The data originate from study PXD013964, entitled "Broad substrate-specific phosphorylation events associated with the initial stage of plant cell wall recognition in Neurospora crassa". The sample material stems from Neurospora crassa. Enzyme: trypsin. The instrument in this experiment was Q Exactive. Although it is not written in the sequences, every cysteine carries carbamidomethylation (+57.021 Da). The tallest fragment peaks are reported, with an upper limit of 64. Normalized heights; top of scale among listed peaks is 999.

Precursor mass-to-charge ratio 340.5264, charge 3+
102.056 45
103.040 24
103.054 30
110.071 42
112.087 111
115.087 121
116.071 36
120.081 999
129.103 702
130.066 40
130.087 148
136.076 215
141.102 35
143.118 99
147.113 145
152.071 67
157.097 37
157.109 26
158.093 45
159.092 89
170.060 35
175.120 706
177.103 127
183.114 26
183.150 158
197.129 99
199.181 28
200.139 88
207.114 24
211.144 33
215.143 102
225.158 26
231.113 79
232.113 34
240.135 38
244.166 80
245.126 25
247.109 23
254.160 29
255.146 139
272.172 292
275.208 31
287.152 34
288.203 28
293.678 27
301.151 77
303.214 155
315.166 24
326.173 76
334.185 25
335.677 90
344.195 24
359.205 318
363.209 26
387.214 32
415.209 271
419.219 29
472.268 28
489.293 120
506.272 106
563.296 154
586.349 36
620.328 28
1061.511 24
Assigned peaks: 112.087 imm(R-NH3), 120.081 b3-H2O++, 157.109 y1-H2O+, 158.093 y1-NH3+, 175.120 y1+, 183.114 b2-NH3+, 200.139 b2+, 240.135 b3-NH3+, 245.126 y4-NH3++, 254.160 y2-H2O+, 255.146 y2-NH3+, 272.172 y2+, 315.166 internal GSLG, 344.195 b4+, 359.205 y3+, 506.272 y4+, 563.296 y5+
First choice: AKGSLGFSPR
Certainty: secure
PTMs: none
Molecular formula: C45H74N14O13
Calculated monoisotopic mass: 1018.5560 Da
Matched intensity: 45%
Backbone bonds with an ion: 7 of 9
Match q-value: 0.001
Protein match: Clustered mitochondria protein homolog (clu1, Q7RY84)
Protein positions: 1217-1226
Species: Neurospora crassa
Observed mass: 1018.557 Da
Order not fixed by the main ion series: A1-K2, G3-S4